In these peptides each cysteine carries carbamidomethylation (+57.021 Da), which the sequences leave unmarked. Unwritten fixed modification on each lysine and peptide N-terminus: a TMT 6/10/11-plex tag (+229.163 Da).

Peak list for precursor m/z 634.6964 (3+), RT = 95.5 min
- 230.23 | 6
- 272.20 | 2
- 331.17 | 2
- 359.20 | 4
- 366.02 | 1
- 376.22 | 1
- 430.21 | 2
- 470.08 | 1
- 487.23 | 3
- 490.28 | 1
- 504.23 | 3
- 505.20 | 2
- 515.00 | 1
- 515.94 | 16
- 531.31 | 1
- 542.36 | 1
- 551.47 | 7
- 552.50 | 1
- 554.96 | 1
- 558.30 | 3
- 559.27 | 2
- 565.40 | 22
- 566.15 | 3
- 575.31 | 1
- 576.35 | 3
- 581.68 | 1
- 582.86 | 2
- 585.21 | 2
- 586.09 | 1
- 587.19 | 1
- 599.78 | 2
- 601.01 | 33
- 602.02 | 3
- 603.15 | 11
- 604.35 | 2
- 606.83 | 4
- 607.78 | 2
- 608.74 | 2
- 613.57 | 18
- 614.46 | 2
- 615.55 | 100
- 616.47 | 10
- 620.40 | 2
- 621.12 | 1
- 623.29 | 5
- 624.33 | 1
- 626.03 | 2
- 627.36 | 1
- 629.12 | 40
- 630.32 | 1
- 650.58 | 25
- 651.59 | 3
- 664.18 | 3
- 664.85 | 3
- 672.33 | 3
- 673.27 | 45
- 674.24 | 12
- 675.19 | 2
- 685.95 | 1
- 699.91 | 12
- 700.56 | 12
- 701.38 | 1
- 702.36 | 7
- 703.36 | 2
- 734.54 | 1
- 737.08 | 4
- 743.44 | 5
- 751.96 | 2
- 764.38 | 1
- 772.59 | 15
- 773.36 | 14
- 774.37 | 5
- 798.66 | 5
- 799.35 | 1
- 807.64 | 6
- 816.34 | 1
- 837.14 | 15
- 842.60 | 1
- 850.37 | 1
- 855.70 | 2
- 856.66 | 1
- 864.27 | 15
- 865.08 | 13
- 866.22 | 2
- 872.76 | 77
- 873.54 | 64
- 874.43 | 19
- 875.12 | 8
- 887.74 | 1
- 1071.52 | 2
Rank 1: EAQDKVAVVSQNR - firm
Modified residues: only the fixed ones; Explained intensity: 46%; Bond coverage: 12 of 12; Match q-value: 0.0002
Annotated peaks: 331.17 (a(1)), 359.20 (b(1)), 430.21 (b(2)), 487.23 (y(4)-NH3), 504.23 (y(4)), 515.94 (b(5)^2+), 558.30 (b(3)), 565.40 (b(6)^2+), 601.01 (b(7)^2+), 603.15 (y(5)), 604.35 (y(5) isotope), 615.55 (y(9)^2+), 650.58 (b(8)^2+), 673.27 (b(4)), 674.24 (b(4) isotope), 699.91 (b(9)^2+), 702.36 (y(6)), 703.36 (y(6) isotope), 737.08 (y(11)^2+), 743.44 (b(10)^2+), 772.59 (y(12)^2+), 807.64 (b(11)^2+), 864.27 (b(12)^2+)

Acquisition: Taxon: Rattus norvegicus. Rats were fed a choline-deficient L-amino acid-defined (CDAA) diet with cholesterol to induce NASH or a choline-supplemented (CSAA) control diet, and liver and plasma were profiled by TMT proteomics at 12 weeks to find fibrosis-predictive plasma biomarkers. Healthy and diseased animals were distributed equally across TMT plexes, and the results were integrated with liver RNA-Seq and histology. Conditions of this sample: strain: Han Wistar (RjHan:WI); time: 12 weeks on diet; diet: CDAA and CSAA animals mixed in one TMT plex. Protease: trypsin. Fragment spectra were generated by CID and measured on Orbitrap Fusion Lumos. Fragment tolerance: 0.5 m/z.